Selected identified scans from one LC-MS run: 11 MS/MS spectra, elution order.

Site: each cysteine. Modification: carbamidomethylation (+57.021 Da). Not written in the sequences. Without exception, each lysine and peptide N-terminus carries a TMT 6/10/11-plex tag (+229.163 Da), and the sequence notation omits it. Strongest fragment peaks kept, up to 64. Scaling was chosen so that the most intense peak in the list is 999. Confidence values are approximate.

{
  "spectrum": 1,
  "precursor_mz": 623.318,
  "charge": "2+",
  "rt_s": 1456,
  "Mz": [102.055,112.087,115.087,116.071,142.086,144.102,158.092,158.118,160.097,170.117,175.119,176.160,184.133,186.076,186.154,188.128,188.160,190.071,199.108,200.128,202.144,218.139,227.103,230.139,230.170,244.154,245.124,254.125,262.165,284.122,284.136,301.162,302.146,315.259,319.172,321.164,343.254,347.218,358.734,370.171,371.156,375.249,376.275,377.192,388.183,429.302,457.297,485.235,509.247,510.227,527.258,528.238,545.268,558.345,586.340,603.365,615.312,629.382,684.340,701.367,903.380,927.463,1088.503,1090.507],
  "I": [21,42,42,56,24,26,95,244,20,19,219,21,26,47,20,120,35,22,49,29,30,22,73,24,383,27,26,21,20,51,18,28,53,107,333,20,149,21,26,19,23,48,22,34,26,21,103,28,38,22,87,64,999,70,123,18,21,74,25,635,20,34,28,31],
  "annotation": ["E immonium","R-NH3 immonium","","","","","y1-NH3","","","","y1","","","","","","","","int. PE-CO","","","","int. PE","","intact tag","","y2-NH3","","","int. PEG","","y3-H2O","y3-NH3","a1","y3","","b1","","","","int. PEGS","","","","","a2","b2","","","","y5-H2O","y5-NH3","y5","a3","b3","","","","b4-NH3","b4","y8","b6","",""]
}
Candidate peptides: {"LNEDPEGSR": "99%"}
Theoretical neutral mass: 1244.6200 Da
Intensity explained: 73%
Species: Mus musculus
Residues the ladder does not order: P5-E6, G7-S8

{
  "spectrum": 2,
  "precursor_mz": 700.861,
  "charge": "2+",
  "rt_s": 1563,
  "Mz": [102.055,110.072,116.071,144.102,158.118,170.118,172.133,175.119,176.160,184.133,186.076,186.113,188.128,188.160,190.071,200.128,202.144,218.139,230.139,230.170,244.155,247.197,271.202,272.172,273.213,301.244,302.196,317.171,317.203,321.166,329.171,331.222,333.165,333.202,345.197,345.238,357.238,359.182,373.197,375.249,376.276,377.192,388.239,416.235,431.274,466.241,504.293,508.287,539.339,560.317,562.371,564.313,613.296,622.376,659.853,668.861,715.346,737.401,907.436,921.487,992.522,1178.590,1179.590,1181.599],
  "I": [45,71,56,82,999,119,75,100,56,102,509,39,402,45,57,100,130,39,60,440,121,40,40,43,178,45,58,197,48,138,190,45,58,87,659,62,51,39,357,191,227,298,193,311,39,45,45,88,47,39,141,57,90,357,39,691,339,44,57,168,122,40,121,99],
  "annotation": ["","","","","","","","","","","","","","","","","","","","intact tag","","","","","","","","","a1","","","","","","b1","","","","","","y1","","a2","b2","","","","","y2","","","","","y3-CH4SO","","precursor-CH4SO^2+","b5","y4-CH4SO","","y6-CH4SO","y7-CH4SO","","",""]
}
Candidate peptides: {"DAPSDM[Oxidation]YK": "98%"}
Theoretical neutral mass: 1399.7059 Da
Intensity explained: 37%
Species: Mus musculus
Residues the ladder does not order: P3-D5

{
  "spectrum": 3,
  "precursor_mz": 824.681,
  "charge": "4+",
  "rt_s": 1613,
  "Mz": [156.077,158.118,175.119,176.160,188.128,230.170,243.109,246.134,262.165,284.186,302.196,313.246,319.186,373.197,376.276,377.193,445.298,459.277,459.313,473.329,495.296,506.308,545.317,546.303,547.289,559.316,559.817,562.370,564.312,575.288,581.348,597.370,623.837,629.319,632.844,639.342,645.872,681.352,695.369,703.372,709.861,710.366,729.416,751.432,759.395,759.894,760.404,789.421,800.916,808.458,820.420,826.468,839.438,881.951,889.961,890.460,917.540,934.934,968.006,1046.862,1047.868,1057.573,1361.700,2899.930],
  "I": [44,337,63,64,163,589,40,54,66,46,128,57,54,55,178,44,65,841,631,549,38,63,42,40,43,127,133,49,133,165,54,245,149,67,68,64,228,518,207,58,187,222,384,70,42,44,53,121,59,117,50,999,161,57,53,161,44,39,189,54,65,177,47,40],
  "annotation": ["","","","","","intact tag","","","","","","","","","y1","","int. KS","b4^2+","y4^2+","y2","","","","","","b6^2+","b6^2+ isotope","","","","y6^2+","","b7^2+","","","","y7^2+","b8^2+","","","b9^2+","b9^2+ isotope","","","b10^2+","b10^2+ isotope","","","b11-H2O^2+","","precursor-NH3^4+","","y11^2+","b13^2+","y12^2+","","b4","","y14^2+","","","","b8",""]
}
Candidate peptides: {"QKSDAEEDGVTGSQDEEDSKPK": "99%"}
Theoretical neutral mass: 3294.6875 Da
Intensity explained: 52%
Species: Mus musculus
Residues the ladder does not order: Q1-D4, A5-E6, G12-S13, Q14-D15, E17-D18, S19-K20

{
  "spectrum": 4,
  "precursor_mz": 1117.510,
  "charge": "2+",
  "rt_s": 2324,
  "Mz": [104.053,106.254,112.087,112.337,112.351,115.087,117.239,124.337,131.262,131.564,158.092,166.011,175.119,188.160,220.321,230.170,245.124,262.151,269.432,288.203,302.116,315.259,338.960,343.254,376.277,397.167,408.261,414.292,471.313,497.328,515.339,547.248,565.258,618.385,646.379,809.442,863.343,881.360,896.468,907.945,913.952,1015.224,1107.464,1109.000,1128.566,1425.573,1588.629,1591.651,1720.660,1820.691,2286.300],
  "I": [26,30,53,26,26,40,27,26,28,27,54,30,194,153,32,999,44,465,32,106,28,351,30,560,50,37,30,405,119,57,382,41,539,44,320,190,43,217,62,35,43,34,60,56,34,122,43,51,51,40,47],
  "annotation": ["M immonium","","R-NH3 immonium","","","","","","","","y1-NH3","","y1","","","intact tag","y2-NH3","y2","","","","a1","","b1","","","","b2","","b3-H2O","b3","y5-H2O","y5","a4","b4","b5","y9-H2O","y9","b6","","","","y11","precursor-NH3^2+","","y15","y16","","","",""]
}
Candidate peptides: {"LATMYSSGSPEGGSDSSESR": "99%"}
Theoretical neutral mass: 2233.0008 Da
Intensity explained: 81%
Species: Mus musculus
Residues the ladder does not order: S7-S9, P10-E11, G12-D15, S16-E18

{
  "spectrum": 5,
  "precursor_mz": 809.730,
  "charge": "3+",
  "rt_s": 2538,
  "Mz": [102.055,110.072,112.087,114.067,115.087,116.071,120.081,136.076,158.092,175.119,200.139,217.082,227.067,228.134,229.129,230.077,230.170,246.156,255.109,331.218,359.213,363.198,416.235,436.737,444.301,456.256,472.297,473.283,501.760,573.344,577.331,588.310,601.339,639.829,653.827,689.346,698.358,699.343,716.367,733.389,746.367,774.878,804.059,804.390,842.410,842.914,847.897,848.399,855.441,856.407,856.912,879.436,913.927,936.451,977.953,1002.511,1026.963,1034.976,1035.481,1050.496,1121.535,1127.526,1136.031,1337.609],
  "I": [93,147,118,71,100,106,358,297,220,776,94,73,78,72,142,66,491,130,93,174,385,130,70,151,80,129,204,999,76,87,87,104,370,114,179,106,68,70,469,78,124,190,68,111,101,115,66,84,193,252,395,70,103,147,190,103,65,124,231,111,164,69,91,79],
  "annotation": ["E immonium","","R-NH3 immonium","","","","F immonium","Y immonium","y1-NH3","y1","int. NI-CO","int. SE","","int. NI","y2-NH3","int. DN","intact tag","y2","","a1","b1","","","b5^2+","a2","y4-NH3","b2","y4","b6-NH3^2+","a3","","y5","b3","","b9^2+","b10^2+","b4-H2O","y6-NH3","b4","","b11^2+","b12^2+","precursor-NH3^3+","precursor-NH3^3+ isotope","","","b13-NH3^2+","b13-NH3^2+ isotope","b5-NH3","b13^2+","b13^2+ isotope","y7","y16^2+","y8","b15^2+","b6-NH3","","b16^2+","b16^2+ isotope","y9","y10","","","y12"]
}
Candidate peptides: {"ELEDRFASEANGYQDNIAR": "99%"}
Theoretical neutral mass: 2426.1665 Da
Intensity explained: 86%
Species: Mus musculus
Residues the ladder does not order: F6-A7, S8-E9

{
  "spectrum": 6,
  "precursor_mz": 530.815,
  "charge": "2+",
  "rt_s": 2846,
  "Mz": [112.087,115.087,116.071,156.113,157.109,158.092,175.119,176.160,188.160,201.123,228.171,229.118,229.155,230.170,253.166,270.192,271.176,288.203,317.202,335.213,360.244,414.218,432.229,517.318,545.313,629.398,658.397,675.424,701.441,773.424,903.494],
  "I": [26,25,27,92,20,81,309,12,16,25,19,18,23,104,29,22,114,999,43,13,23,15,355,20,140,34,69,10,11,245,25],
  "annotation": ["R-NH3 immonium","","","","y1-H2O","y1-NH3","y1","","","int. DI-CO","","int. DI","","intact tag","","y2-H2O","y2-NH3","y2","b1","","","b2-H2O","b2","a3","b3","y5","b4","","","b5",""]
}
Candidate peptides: {"SDIIDLR": "90%", "SDILDLR": "5%"}
Theoretical neutral mass: 1059.6127 Da
Intensity explained: 89%
Residues the ladder does not order: none

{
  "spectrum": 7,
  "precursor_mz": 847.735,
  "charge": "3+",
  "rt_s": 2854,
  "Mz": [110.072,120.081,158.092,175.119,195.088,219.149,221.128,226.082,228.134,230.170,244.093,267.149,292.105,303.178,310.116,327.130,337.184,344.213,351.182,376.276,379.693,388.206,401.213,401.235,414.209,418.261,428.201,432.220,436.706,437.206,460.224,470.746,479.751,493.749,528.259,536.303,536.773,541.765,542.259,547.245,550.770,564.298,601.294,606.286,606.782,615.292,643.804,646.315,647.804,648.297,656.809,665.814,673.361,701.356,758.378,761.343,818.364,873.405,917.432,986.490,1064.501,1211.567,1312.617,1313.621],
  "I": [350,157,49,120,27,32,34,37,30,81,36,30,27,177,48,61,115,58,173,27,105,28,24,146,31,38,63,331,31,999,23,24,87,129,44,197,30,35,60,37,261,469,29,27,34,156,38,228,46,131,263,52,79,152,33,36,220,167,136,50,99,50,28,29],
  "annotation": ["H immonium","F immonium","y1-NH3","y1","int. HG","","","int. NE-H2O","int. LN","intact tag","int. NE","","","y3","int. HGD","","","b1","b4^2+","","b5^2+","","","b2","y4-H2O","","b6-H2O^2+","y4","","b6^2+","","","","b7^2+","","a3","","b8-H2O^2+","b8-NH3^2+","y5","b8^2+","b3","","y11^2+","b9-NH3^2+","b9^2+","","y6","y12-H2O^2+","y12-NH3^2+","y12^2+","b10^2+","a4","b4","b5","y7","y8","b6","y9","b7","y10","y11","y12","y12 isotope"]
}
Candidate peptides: {"NGYHGDLNETFFVGDVDEGAR": "99%"}
Theoretical neutral mass: 2540.1771 Da
Intensity explained: 90%
Residues the ladder does not order: G19-A20

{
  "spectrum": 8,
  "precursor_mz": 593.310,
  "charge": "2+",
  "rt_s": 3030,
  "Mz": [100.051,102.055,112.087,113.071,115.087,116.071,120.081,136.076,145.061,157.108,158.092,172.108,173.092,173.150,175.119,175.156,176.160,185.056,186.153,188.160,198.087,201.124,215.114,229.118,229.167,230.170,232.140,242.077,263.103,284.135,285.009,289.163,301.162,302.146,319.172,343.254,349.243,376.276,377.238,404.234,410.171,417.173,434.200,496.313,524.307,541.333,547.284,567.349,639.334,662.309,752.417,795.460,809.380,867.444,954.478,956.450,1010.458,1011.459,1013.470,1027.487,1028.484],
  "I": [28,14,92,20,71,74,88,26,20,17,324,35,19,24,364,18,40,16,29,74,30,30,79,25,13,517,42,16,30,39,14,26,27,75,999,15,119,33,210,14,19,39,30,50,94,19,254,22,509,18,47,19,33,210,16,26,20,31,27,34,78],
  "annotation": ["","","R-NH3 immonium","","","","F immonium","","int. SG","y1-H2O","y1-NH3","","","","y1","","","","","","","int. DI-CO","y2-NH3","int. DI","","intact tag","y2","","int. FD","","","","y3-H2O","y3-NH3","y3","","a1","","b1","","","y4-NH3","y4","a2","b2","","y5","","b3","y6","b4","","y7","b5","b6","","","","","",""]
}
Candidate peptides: {"FFDIDSGR": "99%"}
Theoretical neutral mass: 1184.6029 Da
Intensity explained: 82%
Residues the ladder does not order: none

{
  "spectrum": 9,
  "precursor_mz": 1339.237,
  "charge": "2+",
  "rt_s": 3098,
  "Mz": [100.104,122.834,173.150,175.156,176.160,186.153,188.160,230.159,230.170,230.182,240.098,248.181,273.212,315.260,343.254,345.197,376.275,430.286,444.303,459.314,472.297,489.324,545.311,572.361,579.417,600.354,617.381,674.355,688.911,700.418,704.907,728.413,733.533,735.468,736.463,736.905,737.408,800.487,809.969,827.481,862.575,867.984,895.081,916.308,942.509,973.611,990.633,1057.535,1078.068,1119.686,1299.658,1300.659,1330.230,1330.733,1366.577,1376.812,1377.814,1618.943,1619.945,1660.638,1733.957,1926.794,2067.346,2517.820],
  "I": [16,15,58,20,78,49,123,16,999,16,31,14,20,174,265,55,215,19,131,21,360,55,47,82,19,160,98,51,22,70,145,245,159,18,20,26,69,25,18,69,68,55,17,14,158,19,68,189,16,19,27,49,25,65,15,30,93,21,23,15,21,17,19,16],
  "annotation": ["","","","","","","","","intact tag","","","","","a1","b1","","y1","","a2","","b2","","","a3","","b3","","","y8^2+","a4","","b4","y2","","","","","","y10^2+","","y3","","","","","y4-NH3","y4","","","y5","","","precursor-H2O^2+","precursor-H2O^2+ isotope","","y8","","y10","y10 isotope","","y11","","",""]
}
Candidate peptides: {"LEQQTDDLEGSLEQEKK": "90%"}
Theoretical neutral mass: 2676.4426 Da
Intensity explained: 63%
Species: Mus musculus
Residues the ladder does not order: T5-D6, L8-E9, G10-L12

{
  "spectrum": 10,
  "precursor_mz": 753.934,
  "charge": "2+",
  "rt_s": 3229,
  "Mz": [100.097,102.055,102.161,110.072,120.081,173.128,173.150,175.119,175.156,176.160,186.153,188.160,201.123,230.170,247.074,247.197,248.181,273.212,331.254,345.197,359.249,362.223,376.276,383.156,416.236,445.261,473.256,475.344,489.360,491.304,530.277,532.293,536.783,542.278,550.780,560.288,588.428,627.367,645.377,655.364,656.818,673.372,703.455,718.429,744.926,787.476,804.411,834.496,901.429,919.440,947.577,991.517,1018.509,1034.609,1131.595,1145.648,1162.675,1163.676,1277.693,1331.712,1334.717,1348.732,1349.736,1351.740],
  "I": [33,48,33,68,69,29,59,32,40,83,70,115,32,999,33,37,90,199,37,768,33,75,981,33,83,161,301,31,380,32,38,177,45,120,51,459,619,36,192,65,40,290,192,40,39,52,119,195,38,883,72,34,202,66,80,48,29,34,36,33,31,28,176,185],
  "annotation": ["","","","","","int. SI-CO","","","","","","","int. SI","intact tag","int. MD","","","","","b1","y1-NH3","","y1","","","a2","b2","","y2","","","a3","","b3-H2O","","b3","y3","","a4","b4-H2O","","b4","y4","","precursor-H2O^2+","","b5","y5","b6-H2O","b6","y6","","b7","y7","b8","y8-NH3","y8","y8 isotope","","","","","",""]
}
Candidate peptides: {"DQSIMDVLK": "99%"}
Theoretical neutral mass: 1505.8529 Da
Intensity explained: 79%
Species: Mus musculus
Residues the ladder does not order: none

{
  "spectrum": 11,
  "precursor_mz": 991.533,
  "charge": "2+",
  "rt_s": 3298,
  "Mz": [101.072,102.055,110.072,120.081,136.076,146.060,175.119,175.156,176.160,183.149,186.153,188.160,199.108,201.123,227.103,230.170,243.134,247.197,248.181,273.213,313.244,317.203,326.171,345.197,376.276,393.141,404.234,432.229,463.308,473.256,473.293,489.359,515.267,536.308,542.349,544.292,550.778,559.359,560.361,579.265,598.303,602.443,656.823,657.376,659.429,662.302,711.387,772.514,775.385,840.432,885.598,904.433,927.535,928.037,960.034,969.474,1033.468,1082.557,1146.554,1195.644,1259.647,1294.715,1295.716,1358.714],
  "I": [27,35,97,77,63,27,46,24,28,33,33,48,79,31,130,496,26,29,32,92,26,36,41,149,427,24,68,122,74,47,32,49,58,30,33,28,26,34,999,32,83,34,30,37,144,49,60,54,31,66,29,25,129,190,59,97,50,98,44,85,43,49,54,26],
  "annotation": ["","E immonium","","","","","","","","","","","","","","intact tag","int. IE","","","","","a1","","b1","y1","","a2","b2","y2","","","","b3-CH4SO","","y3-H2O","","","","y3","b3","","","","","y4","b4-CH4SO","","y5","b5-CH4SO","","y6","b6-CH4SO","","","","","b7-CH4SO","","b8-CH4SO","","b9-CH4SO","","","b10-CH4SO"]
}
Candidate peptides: {"DSM[Oxidation]M[Oxidation]IEELLVPSK": "99%"}
Theoretical neutral mass: 1981.0517 Da
Intensity explained: 57%
Species: Mus musculus
Residues the ladder does not order: M4-E7

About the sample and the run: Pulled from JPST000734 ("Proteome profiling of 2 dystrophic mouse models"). This one is from Mus musculus. Experimental condition: strain: C57BL/6 background; material: tibialis anterior muscle; health: mixed: healthy and Duchenne muscular dystrophy models; time: 16 weeks of age; multiplexed genotypes: wild type, mdx, mdx52 (3 mice each); fraction: IEF fraction 22. The enzyme used for digestion was trypsin. Spectra from Q Exactive, fragmentation method HCD.